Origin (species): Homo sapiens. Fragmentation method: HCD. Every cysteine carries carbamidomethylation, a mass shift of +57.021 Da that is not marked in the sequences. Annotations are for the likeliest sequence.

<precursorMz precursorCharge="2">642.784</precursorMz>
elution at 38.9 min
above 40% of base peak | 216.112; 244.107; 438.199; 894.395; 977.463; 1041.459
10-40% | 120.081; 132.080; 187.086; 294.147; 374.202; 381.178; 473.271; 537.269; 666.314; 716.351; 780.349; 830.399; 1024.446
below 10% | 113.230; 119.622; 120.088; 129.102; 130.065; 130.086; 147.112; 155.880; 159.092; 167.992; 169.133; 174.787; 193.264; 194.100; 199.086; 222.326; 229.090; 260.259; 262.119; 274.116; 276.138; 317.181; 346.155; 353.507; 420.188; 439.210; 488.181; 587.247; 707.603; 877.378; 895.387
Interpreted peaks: 147.112 = y1 +K; 294.147 = y2 +M(ox); 381.178 = y3 +S; 438.199 = y4 +G; 537.269 = y5 +V; 666.314 = y6 +E; 780.349 = y7 +N; 894.395 = y8 +N; 1041.459 = y9 +F; 244.107 = b2 +GW; 129.102 = y1-H2O; 130.086 = y1-NH3; 276.138 = y2-H2O; 317.181 = y3-CH4SO; 374.202 = y4-CH4SO; 420.188 = y4-H2O; 473.271 = y5-CH4SO; 716.351 = y7-CH4SO; 830.399 = y8-CH4SO; 877.378 = y8-NH3; 977.463 = y9-CH4SO; 1024.446 = y9-NH3; 216.112 = a2; 229.090 = int NN; 262.119 = int FN; 120.081 = immonium F; 159.092 = immonium W
Leading candidate: GWFNNEVGSM(ox)K (99%)
Mods: oxidation on M10
Intensity explained: 83%
Observed mass: 1283.553 Da